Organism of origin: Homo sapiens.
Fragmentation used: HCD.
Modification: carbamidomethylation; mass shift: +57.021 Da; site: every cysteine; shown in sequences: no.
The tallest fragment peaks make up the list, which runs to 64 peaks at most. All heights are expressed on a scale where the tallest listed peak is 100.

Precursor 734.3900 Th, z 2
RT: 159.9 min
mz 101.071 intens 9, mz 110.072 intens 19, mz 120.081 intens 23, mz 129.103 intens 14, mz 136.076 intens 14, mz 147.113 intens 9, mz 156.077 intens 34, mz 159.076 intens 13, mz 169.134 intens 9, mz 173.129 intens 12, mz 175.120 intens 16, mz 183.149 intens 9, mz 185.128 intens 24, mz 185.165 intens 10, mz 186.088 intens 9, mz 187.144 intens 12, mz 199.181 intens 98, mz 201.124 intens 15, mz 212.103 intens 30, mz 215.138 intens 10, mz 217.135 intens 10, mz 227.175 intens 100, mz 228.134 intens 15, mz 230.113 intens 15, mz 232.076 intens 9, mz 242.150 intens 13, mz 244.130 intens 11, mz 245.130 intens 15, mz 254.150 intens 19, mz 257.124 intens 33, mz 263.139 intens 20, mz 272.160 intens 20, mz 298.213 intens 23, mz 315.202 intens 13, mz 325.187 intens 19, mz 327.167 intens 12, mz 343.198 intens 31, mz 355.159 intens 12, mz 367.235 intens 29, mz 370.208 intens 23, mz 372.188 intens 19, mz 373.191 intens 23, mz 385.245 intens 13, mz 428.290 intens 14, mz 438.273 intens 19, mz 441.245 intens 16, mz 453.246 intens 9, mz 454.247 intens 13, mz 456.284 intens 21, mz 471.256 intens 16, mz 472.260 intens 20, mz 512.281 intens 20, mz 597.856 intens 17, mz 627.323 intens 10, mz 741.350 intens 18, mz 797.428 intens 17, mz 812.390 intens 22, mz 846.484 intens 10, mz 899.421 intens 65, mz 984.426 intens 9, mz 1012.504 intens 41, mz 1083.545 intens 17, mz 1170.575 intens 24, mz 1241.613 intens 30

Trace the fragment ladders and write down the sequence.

The precursor m/z of 734.3900 at charge 2+ translates to a neutral mass of 1466.765 Da.

y ions in order from the C-terminus, measured from water plus a proton (19.018):
y1 156.077: +137.059 = H
y2 257.124: +101.047 = T
y3 370.208: +113.084 = L/I
y4 441.245: +71.037 = A
y5 512.281: +71.036 = A
y7 741.350: +229.069 = a gap that fits D + N (order open)
y8 812.390: +71.040 = A
y9 899.421: +87.031 = S
y10 1012.504: +113.083 = L/I
y11 1083.545: +71.041 = A
y12 1170.575: +87.030 = S
y13 1241.613: +71.038 = A
End of the y ladder to MH+: 226.16 = tentatively L/I + L/I

b ions read from the N-terminal end; the starting point is a proton (1.007):
b2 227.175: +226.168 = tentatively L/I + L/I
b3 298.213: +71.038 = A
b4 385.245: +87.032 = S
b5 456.284: +71.039 = A

These singly charged ions give only part of the sequence: <226.168>ASALSA<229.069>AALTH. I and L are not distinguished.

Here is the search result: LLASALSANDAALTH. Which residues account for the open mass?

LL weighs 226.168, for the gap of 226.168.
ND weighs 229.070, for the gap of 229.069.
Whole peptide: calculated 1466.773 Da, measured 1466.765.

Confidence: very likely, 90%
Marked peaks: 156.08 y1, 257.12 y2, 370.21 y3, 441.25 y4, 512.28 y5, 741.35 y7, 812.39 y8, 899.42 y9, 1012.50 y10, 1083.55 y11, 1170.58 y12, 1241.61 y13, 227.18 b2, 298.21 b3, 385.25 b4, 456.28 b5, 367.24 b4-H2O, 438.27 b5-H2O, 199.18 a2, 428.29 a5, 159.08 AS internal, 173.13 LS-CO internal, 185.13 LA internal, 186.09 AN internal, 187.14 LT-CO internal, 201.12 LS internal, 212.10 ASA-H2O internal, 215.14 LT internal, 230.11 ASA internal, 254.15 LAS-H2O internal, 272.16 LAS internal, 343.20 LASA internal, 110.07 Imm-H